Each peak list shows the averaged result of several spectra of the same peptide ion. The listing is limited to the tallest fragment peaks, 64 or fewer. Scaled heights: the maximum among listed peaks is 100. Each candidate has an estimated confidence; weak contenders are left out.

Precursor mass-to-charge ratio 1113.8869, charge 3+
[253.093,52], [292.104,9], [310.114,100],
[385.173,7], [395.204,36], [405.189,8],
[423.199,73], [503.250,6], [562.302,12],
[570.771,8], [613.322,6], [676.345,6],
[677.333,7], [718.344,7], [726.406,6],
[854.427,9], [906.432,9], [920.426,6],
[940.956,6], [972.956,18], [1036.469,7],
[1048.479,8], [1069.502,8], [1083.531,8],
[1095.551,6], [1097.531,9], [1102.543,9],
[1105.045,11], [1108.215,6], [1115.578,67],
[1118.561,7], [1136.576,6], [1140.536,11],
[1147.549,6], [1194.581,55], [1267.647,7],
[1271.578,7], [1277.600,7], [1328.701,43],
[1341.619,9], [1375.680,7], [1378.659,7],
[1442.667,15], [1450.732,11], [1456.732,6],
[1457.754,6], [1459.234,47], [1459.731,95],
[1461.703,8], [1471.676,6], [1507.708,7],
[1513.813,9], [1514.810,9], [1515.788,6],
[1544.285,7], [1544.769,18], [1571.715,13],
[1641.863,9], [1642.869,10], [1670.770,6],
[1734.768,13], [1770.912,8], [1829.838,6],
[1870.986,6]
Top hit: DHGLPATDVYAMAQVEGAGKPLSNLQNGQMVK (prob. 90%)
Modified residues: none; Elemental formula: C143H231N41O47S2; Intensity explained: 63%
Fragment matches: 253.09 -> b2, 292.10 -> b3-H2O, 310.11 -> b3, 385.17 -> internal-PATD, 395.20 -> a4, 405.19 -> b4-H2O, 423.20 -> b4, 562.30 -> y5, 570.77 -> b11^2, 676.35 -> y6, 906.43 -> b9, 1069.50 -> b10, 1102.54 -> b22-H2O^2, 1108.22 -> prec-NH3^3, 1118.56 -> y10, 1140.54 -> b11, 1271.58 -> b12, 1328.70 -> y12, 1450.73 -> y28-NH3^2, 1459.23 -> y28^2, 1459.73 -> y28^2 iso1, 1513.81 -> y14, 1514.81 -> y14 iso1, 1515.79 -> y29^2, 1544.29 -> y30^2, 1544.77 -> y30^2 iso1, 1641.86 -> y16, 1642.87 -> y16 iso1, 1770.91 -> y17

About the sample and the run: This one is from Escherichia coli. MS2 fragmentation method: HCD.